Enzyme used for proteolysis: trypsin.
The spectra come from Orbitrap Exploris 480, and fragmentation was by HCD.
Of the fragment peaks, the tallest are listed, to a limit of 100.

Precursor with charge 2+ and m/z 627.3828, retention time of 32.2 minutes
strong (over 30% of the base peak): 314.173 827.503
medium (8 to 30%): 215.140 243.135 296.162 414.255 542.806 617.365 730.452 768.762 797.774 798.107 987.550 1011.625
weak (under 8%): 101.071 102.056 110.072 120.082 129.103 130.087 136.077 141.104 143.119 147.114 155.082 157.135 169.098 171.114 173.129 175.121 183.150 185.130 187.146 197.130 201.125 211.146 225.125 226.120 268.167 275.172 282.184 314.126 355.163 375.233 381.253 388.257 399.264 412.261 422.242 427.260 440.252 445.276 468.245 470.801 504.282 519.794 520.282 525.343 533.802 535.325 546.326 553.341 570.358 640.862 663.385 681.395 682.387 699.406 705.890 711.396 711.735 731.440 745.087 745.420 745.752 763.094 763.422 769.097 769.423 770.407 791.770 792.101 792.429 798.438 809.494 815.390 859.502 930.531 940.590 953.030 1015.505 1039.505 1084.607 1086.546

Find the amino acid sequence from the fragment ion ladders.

Taking the precursor at m/z 627.3828 with its charge of 2+, we get a neutral mass of 1252.751 Da.

y ions: C-terminus first, starting mass water plus a proton (19.018):
y1 147.114: +128.096 = K
y2 275.172: +128.058 = Q
y3 388.257: +113.085 = L/I
y4 445.276: +57.019 = G
y5 546.326: +101.050 = T
y6 617.365: +71.039 = A
y7 730.452: +113.087 = L/I
y8 827.503: +97.051 = P
y9 940.590: +113.087 = L/I
y10 1011.625: +71.035 = A
Final y -> MH+: 242.13 = a gap (could be E + L/I, or K + N, in either order)

Series: b; read from: N-terminus; start: a proton (1.007):
b2 243.135: +242.128 = a gap (could be E + L/I, or K + N, in either order)
b3 314.173: +71.038 = A
b4 427.260: +113.087 = L/I

Together the steps give [242.128 Da]ALPLATGLQK, with each open stretch written as its mass. Each L may be isoleucine.

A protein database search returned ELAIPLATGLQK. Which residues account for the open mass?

242.128 Da is EL, whose residues add up to 242.127.
Its calculated mass is 1252.739 Da, and the precursor gives 1252.751.

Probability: 99%
Annotated peaks: 827.503 -> y8; 314.173 -> b3; 243.135 -> b2; 215.140 -> a2; 617.365 -> y6; 296.162 -> b3-H2O; 414.255 -> y8++; 730.452 -> y7; 1011.625 -> y10; 546.326 -> y5; 129.103 -> y1-H2O; 940.590 -> y9; 157.135 -> internal LA-CO; 399.264 -> a4; 553.341 -> internal PLATGL; 445.276 -> y4; 143.119 -> internal GL-CO; 809.494 -> y8-H2O; 225.125 -> b2-H2O; 440.252 -> internal PLATG; 427.260 -> b4; 147.114 -> y1; 171.114 -> internal GL; 183.150 -> internal IP-CO; 211.146 -> internal IP; 102.056 -> a1; 282.184 -> internal AIP; 388.257 -> y3; 101.071 -> imm(Q); 185.130 -> internal LA; 275.172 -> y2; 470.801 -> y9++; 130.087 -> y1-NH3